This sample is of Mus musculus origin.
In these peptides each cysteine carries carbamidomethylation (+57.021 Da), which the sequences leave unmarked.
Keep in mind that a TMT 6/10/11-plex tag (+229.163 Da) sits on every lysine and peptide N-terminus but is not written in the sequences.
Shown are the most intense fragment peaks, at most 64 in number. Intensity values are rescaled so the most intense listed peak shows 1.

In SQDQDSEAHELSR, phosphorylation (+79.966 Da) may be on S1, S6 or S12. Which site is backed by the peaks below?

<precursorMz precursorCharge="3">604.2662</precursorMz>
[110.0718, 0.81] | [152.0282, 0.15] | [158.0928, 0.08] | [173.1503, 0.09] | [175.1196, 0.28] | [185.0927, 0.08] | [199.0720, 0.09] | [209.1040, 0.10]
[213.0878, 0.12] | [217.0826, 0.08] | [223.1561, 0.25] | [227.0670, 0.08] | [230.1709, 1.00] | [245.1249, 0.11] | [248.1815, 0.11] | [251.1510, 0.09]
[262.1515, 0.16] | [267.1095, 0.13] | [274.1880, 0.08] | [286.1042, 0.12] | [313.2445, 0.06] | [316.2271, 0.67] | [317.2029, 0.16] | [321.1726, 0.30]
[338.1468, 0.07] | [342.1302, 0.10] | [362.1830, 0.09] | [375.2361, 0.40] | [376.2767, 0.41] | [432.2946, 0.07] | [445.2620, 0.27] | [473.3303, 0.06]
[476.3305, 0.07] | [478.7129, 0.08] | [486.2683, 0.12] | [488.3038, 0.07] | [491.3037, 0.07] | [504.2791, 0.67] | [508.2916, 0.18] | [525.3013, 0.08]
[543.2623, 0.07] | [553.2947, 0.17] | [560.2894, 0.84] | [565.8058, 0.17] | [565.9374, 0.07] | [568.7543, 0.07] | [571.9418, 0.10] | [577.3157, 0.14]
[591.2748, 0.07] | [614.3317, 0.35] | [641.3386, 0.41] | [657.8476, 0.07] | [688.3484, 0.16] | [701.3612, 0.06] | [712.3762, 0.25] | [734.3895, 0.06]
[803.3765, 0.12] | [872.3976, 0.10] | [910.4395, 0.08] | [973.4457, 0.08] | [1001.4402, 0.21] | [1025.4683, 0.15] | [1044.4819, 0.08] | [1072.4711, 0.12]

Evidence: b2 at 445.2620, b3 at 560.2894 and b4 at 688.3484. Fits S6. Does not fit S1. When tested against y3 at 375.2361, y4 at 504.2791 and y5 at 641.3386, the placement at S6 holds and the placement at S12 does not. S6 bears the modification, and the peptide is SQDQDS(+79.97)EAHELSR.

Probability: 99%
Labelled peaks:
mz,ion
110.0718,H immonium
158.0928,y1-NH3
175.1196,y1
209.1040,int(AH)
230.1709,whole tag
245.1249,y2-NH3
262.1515,y2
267.1095,int(HE)
317.2029,b1
321.1726,y5(2+)
338.1468,int(EAH)
375.2361,y3
445.2620,b2
486.2683,y4-H2O
504.2791,y4
543.2623,b3-NH3
560.2894,b3
641.3386,y5
688.3484,b4
712.3762,y6
803.3765,b5
872.3976,b6-H3PO4
910.4395,y8-H3PO4
1001.4402,b7-H3PO4
1025.4683,y9-H3PO4
1072.4711,b8-H3PO4